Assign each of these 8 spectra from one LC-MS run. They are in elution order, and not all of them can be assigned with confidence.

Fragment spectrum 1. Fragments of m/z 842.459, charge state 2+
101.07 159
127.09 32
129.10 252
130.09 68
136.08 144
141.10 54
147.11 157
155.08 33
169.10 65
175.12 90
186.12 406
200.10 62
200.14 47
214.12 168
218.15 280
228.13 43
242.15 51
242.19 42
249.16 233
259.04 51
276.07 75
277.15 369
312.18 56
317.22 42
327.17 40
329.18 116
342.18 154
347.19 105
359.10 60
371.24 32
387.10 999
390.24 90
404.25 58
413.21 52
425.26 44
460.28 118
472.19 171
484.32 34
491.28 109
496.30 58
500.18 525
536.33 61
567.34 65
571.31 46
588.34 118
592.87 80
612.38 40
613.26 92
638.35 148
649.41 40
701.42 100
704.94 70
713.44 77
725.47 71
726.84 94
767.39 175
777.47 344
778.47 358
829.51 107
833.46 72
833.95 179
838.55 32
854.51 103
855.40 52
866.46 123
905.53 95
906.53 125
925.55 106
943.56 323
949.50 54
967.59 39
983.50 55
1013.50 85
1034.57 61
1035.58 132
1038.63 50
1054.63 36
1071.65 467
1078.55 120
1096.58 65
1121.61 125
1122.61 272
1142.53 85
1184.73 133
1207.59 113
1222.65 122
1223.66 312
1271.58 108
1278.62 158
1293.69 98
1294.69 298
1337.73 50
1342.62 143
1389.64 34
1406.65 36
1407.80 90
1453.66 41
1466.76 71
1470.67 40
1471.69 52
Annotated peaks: y1 = 147.11, y2 = 218.15, y3 = 347.19, y4 = 460.28, y5 = 588.34, y6 = 701.42, y7 = 829.51, y8 = 943.56, y9 = 1071.65, y9 2+ = 536.33, y10 = 1184.73, y10 2+ = 592.87, y11 2+ = 649.41, y12 2+ = 704.94, b2 = 276.07, b3 = 387.10, b4 = 500.18, b5 = 613.26, b7 = 855.40, b8 = 983.50, b9 = 1096.58, b11 = 1337.73, b12 = 1466.76, y1-H2O = 129.10, y1-NH3 = 130.09, y2-H2O = 200.14, y3-H2O = 329.18, y5-NH3 = 571.31, y8-H2O = 925.55, y9-NH3 = 1054.63, a3 = 359.10, a4 = 472.19, precursor-H2O 2+ = 833.46, precursor-NH3 2+ = 833.95, internal-KNK = 371.24, internal-IKNK = 484.32, Q immonium = 101.07
Putative peptide: C(+57.02)DQ(-17.03)LIKNKIQLEAK (prob. 75%)

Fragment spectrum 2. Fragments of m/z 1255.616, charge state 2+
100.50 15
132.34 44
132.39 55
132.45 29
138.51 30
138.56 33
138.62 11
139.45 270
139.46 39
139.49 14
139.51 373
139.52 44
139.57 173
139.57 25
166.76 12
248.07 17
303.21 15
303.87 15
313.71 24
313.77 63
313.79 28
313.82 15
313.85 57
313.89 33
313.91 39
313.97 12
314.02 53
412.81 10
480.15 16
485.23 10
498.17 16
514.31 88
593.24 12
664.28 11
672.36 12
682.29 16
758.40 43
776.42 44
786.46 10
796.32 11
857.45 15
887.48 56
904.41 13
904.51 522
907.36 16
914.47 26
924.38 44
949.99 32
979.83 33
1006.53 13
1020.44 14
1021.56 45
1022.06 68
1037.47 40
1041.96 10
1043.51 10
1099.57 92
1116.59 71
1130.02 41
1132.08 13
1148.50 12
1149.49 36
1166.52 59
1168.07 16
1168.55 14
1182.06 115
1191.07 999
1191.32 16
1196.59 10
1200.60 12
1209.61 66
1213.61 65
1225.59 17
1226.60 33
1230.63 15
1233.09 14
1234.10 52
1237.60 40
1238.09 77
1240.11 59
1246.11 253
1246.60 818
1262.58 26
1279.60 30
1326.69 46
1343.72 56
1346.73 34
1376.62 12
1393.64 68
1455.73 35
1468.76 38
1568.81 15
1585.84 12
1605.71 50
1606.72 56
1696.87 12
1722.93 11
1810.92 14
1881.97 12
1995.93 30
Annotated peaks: y2 = 303.21, y4 = 514.31, y7 = 904.51, y9 = 1116.59, y10 = 1230.63, y11 = 1343.72, y11 2+ = 672.36, y13 = 1585.84, y14 2+ = 857.45, y15 2+ = 914.47, y16 2+ = 949.99, y17 2+ = 1006.53, b2 = 248.07, b4 = 498.17, b6 = 682.29, b7 = 796.32, b8 = 924.38, b9 = 1037.47, b10 = 1166.52, b11 = 1279.60, b12 = 1393.64, b14 = 1605.71, b17 = 1995.93, b20 2+ = 1182.06, y7-NH3 = 887.48, y9-NH3 = 1099.57, y10-NH3 = 1213.61, y11-NH3 = 1326.69, y12-NH3 = 1455.73, y13-NH3 = 1568.81, y14-NH3 = 1696.87, y15-NH3 = 1810.92, y16-NH3 = 1881.97, b4-H2O = 480.15, b5-H2O = 593.24, b6-H2O = 664.28, b8-NH3 = 907.36, b9-NH3 = 1020.44, b10-H2O = 1148.50, b10-NH3 = 1149.49, b11-NH3 = 1262.58, b12-NH3 = 1376.62, precursor-H2O 2+ = 1246.11, precursor-NH3 2+ = 1246.60, internal-NQLE = 485.23, b14 isotope = 1606.72
Putative peptide: SC(+57.02)YSLANQLELNPDFSRPNRK selected as M+1 (prob. 99%)

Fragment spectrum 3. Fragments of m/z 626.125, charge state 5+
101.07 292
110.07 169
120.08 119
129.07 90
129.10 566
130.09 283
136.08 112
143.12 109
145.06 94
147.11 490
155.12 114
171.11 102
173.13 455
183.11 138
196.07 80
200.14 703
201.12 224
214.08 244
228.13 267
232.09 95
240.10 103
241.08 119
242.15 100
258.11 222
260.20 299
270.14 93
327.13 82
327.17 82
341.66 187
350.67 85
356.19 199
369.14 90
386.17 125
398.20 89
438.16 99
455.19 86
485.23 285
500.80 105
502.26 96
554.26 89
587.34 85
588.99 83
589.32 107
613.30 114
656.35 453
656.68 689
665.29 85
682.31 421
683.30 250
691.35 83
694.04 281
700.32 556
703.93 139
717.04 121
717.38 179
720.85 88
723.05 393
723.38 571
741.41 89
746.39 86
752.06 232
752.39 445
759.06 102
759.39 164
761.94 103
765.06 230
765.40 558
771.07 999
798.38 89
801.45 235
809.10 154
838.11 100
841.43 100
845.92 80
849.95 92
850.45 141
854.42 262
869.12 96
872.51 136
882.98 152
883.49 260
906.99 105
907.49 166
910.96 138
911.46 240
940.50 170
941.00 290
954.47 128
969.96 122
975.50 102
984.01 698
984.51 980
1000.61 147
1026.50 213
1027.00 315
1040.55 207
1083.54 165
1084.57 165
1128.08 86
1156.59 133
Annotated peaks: y1 = 147.11, y2 = 260.20, y7 = 872.51, y8 = 1000.61, y8 2+ = 500.80, y11 2+ = 703.93, y14 2+ = 882.98, y14 3+ = 588.99, y15 2+ = 940.50, y16 2+ = 984.01, y16 3+ = 656.35, y17 2+ = 1040.55, y17 3+ = 694.04, y18 3+ = 723.05, y19 3+ = 752.06, y20 3+ = 771.07, b2 = 228.13, b3 = 356.19, b4 = 485.23, b5 = 613.30, b6 = 700.32, y1-H2O = 129.10, y1-NH3 = 130.09, y16-NH3 2+ = 975.50, b6-H2O = 682.31, b6-NH3 = 683.30, a2 = 200.14, internal-GSS-H2O = 214.08, internal-GSS = 232.09, internal-QEQ = 386.17, Q immonium = 101.07, H immonium = 110.07, y14 3+ isotope = 589.32, y16 3+ isotope = 656.68, y18 3+ isotope = 723.38, y19 3+ isotope = 752.39, y14 2+ isotope = 883.49, y15 2+ isotope = 941.00, y16 2+ isotope = 984.51
Putative peptide: NLQEQSLGSSLSDNEDRIHKQEELIIK selected as M+3 (prob. 98%)

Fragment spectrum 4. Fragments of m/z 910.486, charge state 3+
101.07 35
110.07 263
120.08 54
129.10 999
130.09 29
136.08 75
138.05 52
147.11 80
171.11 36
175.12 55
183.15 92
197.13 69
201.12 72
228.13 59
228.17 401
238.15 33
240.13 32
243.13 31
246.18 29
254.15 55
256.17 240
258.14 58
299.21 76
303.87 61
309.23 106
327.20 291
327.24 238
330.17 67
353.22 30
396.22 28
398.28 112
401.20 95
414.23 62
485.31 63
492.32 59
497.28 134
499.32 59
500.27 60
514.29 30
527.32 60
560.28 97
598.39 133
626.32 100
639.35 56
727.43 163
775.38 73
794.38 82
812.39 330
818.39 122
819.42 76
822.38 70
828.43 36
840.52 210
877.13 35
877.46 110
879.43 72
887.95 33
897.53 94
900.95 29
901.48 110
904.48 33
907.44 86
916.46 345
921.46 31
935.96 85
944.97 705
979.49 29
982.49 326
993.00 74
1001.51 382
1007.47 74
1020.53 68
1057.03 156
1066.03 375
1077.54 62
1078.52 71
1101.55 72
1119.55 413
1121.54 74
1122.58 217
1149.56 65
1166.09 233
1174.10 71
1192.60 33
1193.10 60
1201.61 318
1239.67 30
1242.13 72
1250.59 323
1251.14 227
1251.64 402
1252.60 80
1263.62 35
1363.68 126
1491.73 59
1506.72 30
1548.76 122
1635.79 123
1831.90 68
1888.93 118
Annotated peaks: y1 = 147.11, y2 = 246.18, y5 = 497.28, y6 = 626.32, y8 = 812.39, y10 = 982.49, y11 = 1119.55, y11 2+ = 560.28, y12 = 1250.59, y13 = 1363.68, y14 = 1491.73, y15 = 1548.76, y16 = 1635.79, y16 2+ = 818.39, y18 = 1831.90, y18 2+ = 916.46, y19 = 1888.93, y19 2+ = 944.97, y20 2+ = 1001.51, y21 2+ = 1066.03, y22 2+ = 1122.58, y23 2+ = 1166.09, y24 2+ = 1201.61, y25 2+ = 1251.14, y26 3+ = 877.13, b2 = 228.17, b3 = 327.24, b4 = 398.28, b5 = 485.31, b6 = 598.39, b7 = 727.43, b8 = 840.52, b9 = 897.53, b25 2+ = 1242.13, y1-H2O = 129.10, y1-NH3 = 130.09, y8-H2O = 794.38, y19-H2O 2+ = 935.96, y20-NH3 2+ = 993.00, y21-H2O 2+ = 1057.03, y24-H2O 2+ = 1192.60, y24-NH3 2+ = 1193.10, b3-H2O = 309.23, precursor-NH3 3+ = 904.48, internal-VA = 171.11, internal-PV = 197.13, internal-SI = 201.12, internal-AVG = 228.13, internal-VAS-H2O = 240.13, internal-IE = 243.13, internal-GPV = 254.15, internal-VAS = 258.14, internal-KVA = 299.21, internal-SIE = 330.17, internal-ASIE = 401.20, Q immonium = 101.07, H immonium = 110.07, y26 3+ isotope = 877.46, y25 2+ isotope = 1251.64
Putative peptide: VKVASIEIGPVSGQIMHAVGEEGGHVK selected as M+1 (prob. 99%)

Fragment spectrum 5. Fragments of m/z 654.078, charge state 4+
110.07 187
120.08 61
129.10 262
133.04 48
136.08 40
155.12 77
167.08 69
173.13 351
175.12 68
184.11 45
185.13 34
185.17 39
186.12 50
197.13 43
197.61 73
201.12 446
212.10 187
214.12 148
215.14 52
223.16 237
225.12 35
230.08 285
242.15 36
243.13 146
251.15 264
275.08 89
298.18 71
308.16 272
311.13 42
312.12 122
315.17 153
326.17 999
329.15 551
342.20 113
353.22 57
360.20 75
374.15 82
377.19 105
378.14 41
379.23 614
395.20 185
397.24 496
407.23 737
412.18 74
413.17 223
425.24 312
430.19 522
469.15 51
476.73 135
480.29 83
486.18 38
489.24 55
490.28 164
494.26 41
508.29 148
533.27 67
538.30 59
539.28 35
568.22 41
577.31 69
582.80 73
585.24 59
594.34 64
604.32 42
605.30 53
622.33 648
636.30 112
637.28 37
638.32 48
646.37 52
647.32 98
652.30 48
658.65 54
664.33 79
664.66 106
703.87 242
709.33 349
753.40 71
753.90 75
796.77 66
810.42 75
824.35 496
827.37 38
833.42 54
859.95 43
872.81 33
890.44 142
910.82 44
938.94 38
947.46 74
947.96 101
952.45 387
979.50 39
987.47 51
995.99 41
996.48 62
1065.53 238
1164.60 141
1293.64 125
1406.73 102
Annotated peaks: y1 = 175.12, y3 = 360.20, y4 = 489.24, y5 = 652.30, y6 = 709.33, y7 = 824.35, y8 = 952.45, y8 2+ = 476.73, y9 = 1065.53, y9 2+ = 533.27, y10 = 1164.60, y10 2+ = 582.80, y11 = 1293.64, y11 2+ = 647.32, y12 = 1406.73, y12 2+ = 703.87, y13 2+ = 753.40, y14 2+ = 810.42, y15 2+ = 890.44, y16 2+ = 947.46, y17 2+ = 995.99, y17 3+ = 664.33, b2 = 251.15, b4 = 395.20, b5 = 508.29, b6 = 622.33, b8 = 833.42, y11-H2O 2+ = 638.32, y16-NH3 2+ = 938.94, y17-NH3 2+ = 987.47, b4-H2O = 377.19, b5-H2O = 490.28, b6-H2O = 604.32, b6-NH3 = 605.30, a2 = 223.16, a5 = 480.29, a6 = 594.34, internal-SIN = 315.17, internal-VLE = 342.20, internal-C(+57.02)NV = 374.15, internal-NPNC(+57.02) = 486.18, internal-PNC(+57.02)NV = 585.24, H immonium = 110.07, C(cam) immonium = 133.04, Y immonium = 136.08, y17 3+ isotope = 664.66, y13 2+ isotope = 753.90, y16 2+ isotope = 947.96, y17 2+ isotope = 996.48
Putative peptide: HIGSINPNC(+57.02)NVLEVIKDGYENAR selected as M+1 (prob. 99%)

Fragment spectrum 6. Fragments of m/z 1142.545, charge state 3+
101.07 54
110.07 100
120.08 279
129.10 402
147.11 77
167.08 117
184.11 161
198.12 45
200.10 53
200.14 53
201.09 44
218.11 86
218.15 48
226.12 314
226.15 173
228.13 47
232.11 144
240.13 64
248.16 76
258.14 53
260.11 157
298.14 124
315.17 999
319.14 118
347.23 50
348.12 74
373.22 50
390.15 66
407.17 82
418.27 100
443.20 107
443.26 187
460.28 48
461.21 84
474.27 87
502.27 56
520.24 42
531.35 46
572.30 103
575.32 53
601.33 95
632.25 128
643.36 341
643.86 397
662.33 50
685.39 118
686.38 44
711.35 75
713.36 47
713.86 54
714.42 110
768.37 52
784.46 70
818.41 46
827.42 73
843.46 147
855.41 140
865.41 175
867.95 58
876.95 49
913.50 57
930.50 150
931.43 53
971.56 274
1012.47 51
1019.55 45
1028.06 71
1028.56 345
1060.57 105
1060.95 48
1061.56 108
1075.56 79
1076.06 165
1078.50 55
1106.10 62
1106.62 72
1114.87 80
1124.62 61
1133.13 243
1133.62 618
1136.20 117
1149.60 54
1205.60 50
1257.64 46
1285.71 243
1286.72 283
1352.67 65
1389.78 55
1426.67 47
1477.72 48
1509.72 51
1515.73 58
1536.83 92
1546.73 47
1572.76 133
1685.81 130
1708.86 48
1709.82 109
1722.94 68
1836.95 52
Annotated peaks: y2 = 218.11, y3 = 315.17, y4 = 443.26, y5 = 572.30, y6 = 685.39, y7 = 784.46, y8 = 913.50, y9 = 1060.57, y11 = 1285.71, y11 2+ = 643.36, y18 2+ = 1075.56, b2 = 260.11, b3 = 407.17, y2-H2O = 200.10, y2-NH3 = 201.09, y3-NH3 = 298.14, b3-NH3 = 390.15, b6-NH3 = 632.25, a1 = 101.07, a2 = 232.11, internal-FGN = 319.14, internal-PKF = 373.22, internal-PTFK = 474.27, internal-PKFE = 502.27, internal-KFED = 520.24, internal-PKFEV = 601.33, internal-PKFEVI = 714.42, F immonium = 120.08, y11 2+ isotope = 643.86, y9 isotope = 1061.56, y18 2+ isotope = 1076.06, y11 isotope = 1286.72
Putative peptide: QMFGNADM(+15.99)NTFPTFKFEDPKFEVIEKPQA selected as M+3 (prob. 90%)

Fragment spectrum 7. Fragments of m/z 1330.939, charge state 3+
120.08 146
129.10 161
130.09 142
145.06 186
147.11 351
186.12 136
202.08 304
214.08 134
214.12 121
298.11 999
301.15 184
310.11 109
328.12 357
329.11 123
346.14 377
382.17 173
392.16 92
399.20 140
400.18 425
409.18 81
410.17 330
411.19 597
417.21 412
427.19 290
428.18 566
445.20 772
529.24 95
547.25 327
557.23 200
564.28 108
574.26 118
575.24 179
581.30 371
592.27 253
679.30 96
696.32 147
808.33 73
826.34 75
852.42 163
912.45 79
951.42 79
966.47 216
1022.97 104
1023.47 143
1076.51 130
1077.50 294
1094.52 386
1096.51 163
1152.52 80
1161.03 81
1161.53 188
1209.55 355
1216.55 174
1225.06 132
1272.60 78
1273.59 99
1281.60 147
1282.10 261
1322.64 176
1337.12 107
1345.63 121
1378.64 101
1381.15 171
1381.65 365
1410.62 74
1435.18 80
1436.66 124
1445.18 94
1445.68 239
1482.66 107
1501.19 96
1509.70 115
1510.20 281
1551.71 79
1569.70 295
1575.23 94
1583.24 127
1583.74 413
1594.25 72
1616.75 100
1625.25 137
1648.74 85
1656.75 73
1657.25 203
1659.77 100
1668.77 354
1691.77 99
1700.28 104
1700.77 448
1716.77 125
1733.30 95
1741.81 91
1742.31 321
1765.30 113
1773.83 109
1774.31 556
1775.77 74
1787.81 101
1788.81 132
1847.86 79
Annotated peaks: y1 = 147.11, y2 = 298.11, y3 = 411.19, y5 = 581.30, y6 = 696.32, y7 = 852.42, y8 = 966.47, y9 = 1094.52, y10 = 1209.55, y11 = 1322.64, y12 = 1482.66, y13 = 1569.70, y14 = 1716.77, y15 = 1787.81, y17 2+ = 1022.97, y18 2+ = 1096.51, y19 2+ = 1161.03, y20 2+ = 1225.06, y21 2+ = 1281.60, y22 2+ = 1345.63, y23 2+ = 1381.15, y24 2+ = 1445.18, y25 2+ = 1509.70, y26 2+ = 1583.24, y27 2+ = 1656.75, y28 2+ = 1700.28, b2 = 145.06, b4 = 346.14, b5 = 445.20, b6 = 592.27, b7 = 679.30, b8 = 826.34, y1-H2O = 129.10, y1-NH3 = 130.09, y9-H2O = 1076.51, y9-NH3 = 1077.50, y19-NH3 2+ = 1152.52, y20-NH3 2+ = 1216.55, y21-H2O 2+ = 1272.60, y22-NH3 2+ = 1337.12, y24-NH3 2+ = 1436.66, y25-NH3 2+ = 1501.19, y29-NH3 2+ = 1765.30, b3-H2O = 214.08, b4-H2O = 328.12, b4-NH3 = 329.11, b5-H2O = 427.19, b5-NH3 = 428.18, b6-H2O = 574.26, b6-NH3 = 575.24, b8-H2O = 808.33, a5 = 417.21, a6 = 564.28, internal-NV-CO = 186.12, internal-SN = 202.08, internal-NV = 214.12, internal-SNV = 301.15, F immonium = 120.08, y17 2+ isotope = 1023.47, y19 2+ isotope = 1161.53, y21 2+ isotope = 1282.10, y23 2+ isotope = 1381.65, y24 2+ isotope = 1445.68, y25 2+ isotope = 1510.20, y26 2+ isotope = 1583.74, y27 2+ isotope = 1657.25, y15 isotope = 1788.81
Putative peptide: GSSNVFSM(+15.99)FEQAQIQEFKEAFSC(+57.02)IDQNRDGIIC(+47.98)K (prob. 90%)

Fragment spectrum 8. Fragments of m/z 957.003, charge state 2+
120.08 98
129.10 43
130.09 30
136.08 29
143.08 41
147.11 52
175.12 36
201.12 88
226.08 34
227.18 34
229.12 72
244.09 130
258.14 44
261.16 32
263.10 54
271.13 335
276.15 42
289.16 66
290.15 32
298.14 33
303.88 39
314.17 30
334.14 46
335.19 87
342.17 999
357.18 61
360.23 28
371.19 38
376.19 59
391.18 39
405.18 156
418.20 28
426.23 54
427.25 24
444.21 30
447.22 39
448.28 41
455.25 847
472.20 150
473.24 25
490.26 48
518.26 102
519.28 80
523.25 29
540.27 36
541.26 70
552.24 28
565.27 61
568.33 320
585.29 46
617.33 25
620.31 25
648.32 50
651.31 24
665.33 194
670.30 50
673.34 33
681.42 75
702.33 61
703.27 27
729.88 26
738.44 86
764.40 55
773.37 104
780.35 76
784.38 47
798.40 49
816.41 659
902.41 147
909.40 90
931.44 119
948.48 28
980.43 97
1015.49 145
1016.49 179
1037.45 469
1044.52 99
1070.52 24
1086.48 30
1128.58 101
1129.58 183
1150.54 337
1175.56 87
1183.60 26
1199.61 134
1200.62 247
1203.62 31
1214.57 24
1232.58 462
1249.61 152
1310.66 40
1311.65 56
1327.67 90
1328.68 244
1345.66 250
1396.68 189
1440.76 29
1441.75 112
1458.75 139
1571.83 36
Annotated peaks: y1 = 147.11, y2 = 276.15, y3 = 391.18, y4 = 519.28, y5 = 648.32, y7 = 816.41, y8 = 931.44, y9 = 1044.52, y10 = 1175.56, y11 = 1232.58, y12 = 1345.66, y12 2+ = 673.34, y13 = 1458.75, y13 2+ = 729.88, y14 = 1571.83, b2 = 271.13, b3 = 342.17, b4 = 455.25, b5 = 568.33, b6 = 681.42, b7 = 738.44, y1-H2O = 129.10, y1-NH3 = 130.09, y2-H2O = 258.14, y6-NH3 = 702.33, y7-H2O = 798.40, y11-H2O = 1214.57, a3 = 314.17, a4 = 427.25, internal-LD-CO = 201.12, internal-IL = 227.18, internal-LD = 229.12, internal-PAE = 298.14, internal-PAEK = 426.23, internal-AEKD = 444.21, internal-PAEKD = 541.26, internal-PAEKDE = 670.30
Putative peptide: (+27.99)-ELAILLGMLDPAEKDEK (prob. 90%)

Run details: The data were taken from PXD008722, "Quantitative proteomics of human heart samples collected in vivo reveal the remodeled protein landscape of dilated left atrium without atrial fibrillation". Organism: Homo sapiens. Sample conditions: material: right atrium biopsy; clinical group: mitral valve regurgitation; fraction: 4. Digestion: trypsin. Precursors were fragmented using HCD; instrument: Q Exactive.